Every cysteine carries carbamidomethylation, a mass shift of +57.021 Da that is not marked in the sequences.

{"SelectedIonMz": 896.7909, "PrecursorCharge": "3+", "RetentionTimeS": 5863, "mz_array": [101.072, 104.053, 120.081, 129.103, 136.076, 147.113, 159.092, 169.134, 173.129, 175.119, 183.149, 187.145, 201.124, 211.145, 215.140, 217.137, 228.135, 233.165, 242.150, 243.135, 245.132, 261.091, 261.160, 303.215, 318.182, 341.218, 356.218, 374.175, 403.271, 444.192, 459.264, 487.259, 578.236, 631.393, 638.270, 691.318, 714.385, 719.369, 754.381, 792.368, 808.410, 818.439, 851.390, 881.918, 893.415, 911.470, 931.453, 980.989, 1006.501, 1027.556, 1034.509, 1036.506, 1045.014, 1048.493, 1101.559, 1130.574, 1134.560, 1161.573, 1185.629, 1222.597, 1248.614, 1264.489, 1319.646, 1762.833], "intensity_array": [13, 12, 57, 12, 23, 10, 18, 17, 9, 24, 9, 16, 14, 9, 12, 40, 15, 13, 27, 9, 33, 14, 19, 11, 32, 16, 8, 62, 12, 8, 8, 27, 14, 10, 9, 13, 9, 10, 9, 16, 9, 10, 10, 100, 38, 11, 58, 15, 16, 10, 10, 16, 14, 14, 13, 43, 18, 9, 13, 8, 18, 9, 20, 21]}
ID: IMELLQVVPSCVASLDDVAETDRK (high)
Formula: C114H194N30O40S2; Calculated monoisotopic mass: 2687.3510 Da; Mass error: -0.0 ppm; Cleavages seen: 15 of 23; Protein match: Ankyrin repeat domain-containing protein 27 (ANKRD27, Q96NW4); Residues whose order the peaks leave open: I1-M2, P9-V12, A19-D22
Assignments:
147.11,y1 +K
303.22,y2 +R
719.37,y6
818.44,y7 +V
1048.49,y9 +DD
1161.57,y10 +L
1248.61,y11 +S
1319.65,y12 +A
1762.83,y16
881.92,y16++
931.45,y17++ +V
980.99,y18++ +V
1045.01,y19++ +Q
1101.56,y20++ +L
245.13,b2 +IM
374.18,b3 +E
487.26,b4 +L
129.10,y1-H2O
1036.51,y19-NH3++
217.14,a2
459.26,a4
173.13,SL-CO internal
201.12,SL internal
215.14,EL-CO internal
228.14,QV internal
242.15,LQ internal
243.14,EL internal
261.09,ME internal
341.22,LQV internal
356.22,ELL internal
444.19,VPSC internal
101.07,immonium Q
104.05,immonium M

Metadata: The biological source of the sample is Homo sapiens. Recorded for this sample: material: kidney tissue; method: LC-MS/MS, Q Exactive HF. Proteins were digested with trypsin. Tandem mass spectra were obtained by HCD.